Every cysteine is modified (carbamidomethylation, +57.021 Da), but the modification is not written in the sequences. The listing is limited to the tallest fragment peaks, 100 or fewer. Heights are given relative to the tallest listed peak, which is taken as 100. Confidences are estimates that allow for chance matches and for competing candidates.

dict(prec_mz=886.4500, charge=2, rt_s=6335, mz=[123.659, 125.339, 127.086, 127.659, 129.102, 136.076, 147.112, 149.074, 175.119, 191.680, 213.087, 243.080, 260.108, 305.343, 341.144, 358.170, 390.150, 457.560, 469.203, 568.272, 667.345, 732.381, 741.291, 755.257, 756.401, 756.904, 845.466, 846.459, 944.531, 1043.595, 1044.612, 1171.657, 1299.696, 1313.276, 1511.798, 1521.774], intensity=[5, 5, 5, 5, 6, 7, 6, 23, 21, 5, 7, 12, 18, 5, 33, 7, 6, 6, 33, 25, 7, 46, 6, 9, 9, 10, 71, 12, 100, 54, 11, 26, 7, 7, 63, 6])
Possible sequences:
1) MQPDQQVVINCAIVR selected as M+1	0.90
Modified residues: only the fixed ones
Chemical formula: C74H127N23O23S2
Organism: Homo sapiens
Residues whose order the peaks leave open: M1-Q2, P3-Q5, N10-V14
Peak assignments:
| m/z | ion |
|---|---|
| 175.119 | y1 |
| 213.087 | internal PD |
| 243.080 | b2-NH3 |
| 260.108 | b2 |
| 341.144 | internal QPD |
| 469.203 | internal QPDQ |
| 568.272 | internal PDQQV |
| 732.381 | y6 |
| 756.401 | y13²⁺ |
| 756.904 | y13²⁺ iso1 |
| 845.466 | y7 |
| 944.531 | y8 |
| 1043.595 | y9 |
| 1171.657 | y10 |
| 1511.798 | y13 |

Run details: Organism: Homo sapiens. Sample conditions: material: saphenous vein tissue; clinical group: varicose vein; extract: 0.5 M NaCl extract. Proteolysis was carried out with trypsin. Peptide fragmentation: HCD.